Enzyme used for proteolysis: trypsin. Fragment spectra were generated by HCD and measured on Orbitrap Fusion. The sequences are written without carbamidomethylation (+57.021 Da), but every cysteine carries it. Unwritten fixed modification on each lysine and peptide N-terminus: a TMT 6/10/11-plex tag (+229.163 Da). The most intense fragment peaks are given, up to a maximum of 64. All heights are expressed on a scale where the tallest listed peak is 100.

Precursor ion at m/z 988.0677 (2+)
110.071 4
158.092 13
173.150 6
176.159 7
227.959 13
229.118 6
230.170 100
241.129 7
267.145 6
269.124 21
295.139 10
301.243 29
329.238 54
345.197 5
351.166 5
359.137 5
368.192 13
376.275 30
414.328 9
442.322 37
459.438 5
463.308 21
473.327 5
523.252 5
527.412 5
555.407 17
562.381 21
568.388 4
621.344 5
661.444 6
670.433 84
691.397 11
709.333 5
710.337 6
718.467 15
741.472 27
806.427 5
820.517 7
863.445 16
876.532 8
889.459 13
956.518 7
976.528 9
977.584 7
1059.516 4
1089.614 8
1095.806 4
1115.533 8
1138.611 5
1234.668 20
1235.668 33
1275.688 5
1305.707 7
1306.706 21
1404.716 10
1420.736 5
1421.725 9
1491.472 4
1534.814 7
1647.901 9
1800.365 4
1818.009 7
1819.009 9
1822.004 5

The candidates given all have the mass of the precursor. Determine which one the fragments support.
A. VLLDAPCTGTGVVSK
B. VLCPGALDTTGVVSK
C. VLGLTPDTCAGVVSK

Which one? A, VLLDAPCTGTGVVSK.

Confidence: near certain
Marked peaks:
229.118: internal LD
230.170: tag ion
301.243: a1
329.238: b1
359.137: internal PCT
376.275: y1
414.328: a2
442.322: b2
463.308: y2
527.412: a3
555.407: b3
562.381: y3
661.444: y4
670.433: b4
718.467: y5
741.472: b5
820.517: b6-18
876.532: y7
977.584: y8
1138.611: b9-18
1234.668: y10
1305.707: y11
1420.736: y12